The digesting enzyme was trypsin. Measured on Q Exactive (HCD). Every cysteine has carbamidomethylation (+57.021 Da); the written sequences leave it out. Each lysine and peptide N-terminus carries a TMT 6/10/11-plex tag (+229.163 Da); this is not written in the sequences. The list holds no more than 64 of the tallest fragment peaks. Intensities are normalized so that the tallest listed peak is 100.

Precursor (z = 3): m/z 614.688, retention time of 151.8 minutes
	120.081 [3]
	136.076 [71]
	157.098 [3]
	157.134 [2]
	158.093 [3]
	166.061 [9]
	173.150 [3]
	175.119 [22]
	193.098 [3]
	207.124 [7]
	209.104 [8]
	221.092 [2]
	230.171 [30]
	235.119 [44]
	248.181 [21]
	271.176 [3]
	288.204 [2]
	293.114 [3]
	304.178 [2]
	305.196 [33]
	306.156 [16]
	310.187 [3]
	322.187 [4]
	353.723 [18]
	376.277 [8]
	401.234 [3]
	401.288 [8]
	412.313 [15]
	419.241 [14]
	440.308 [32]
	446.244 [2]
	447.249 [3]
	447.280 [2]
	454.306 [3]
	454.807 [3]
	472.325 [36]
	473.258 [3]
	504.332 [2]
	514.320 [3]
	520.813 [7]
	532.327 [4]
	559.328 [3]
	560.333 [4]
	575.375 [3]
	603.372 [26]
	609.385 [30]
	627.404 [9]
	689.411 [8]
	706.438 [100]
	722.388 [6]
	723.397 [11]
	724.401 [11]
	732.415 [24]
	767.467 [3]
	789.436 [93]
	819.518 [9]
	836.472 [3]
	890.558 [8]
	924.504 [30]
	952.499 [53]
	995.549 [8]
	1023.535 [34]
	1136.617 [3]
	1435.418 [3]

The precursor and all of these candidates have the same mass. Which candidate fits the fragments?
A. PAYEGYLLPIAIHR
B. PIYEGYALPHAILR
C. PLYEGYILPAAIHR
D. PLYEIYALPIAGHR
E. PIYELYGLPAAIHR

Option: B; peptide: PIYEGYALPHAILR.

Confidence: confident
Fragment matches: 136.076 (imm Y) | 158.093 (y1-NH3) | 175.119 (y1) | 193.098 (int. GY-CO) | 207.124 (int. PH-CO) | 209.104 (int. HA) | 221.092 (int. GY) | 230.171 (tag ion) | 235.119 (int. PH) | 271.176 (y2-NH3) | 288.204 (y2) | 293.114 (int. YE) | 305.196 (y5++) | 306.156 (int. PHA) | 322.187 (int. HAI) | 353.723 (y6++) | 401.288 (y3) | 412.313 (a2) | 419.241 (int. ALPH) | 440.308 (b2) | 472.325 (y4) | 532.327 (int. PHAIL) | 575.375 (a3) | 603.372 (b3) | 609.385 (y5) | 689.411 (y6-NH3) | 706.438 (y6) | 732.415 (b4) | 789.436 (b5) | 819.518 (y7) | 890.558 (y8) | 924.504 (a6) | 952.499 (b6) | 995.549 (a7) | 1023.535 (b7) | 1136.617 (b8)